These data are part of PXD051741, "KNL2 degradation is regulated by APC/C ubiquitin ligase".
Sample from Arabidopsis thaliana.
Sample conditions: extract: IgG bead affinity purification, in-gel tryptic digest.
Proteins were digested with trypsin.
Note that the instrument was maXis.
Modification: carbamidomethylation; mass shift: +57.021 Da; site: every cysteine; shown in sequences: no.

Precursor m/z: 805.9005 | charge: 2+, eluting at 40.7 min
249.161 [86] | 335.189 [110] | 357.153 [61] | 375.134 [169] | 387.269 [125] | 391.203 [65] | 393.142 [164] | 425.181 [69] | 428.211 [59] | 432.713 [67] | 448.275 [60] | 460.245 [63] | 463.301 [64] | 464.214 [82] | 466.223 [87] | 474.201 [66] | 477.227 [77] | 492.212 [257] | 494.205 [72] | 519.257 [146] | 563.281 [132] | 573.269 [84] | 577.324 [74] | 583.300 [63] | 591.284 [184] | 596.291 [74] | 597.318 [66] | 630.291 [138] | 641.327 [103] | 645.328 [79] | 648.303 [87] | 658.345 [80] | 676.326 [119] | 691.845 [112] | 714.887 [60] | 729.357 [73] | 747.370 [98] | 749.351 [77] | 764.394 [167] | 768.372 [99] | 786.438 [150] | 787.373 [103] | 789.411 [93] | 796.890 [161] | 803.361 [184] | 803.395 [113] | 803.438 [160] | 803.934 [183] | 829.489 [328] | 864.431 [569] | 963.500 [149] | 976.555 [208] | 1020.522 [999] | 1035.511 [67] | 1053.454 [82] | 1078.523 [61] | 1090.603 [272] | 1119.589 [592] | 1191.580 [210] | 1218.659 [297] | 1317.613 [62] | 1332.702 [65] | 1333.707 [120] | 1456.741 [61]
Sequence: TGSM[Oxidation]VVGVTADEISTK (99%)
Mass error: -0.3 ppm
Matched intensity: 48%
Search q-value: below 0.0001
Order not shown by the fragments: T1-M4, T9-D11, S14-K16
Peaks accounted for: y3 at 335.19, b4-H2O at 375.13, b4 at 393.14, b5-CH4SO at 428.21, y4 at 448.28, b5-H2O at 474.20, b5 at 492.21, b6-H2O at 573.27, y5 at 577.32, b6 at 591.28, b7-H2O at 630.29, b7 at 648.30, b8-H2O at 729.36, b8 at 747.37, parent-H2O²⁺ at 796.89, y8 at 864.43, y9 at 963.50, y10 at 1020.52, y11 at 1119.59, y12 at 1218.66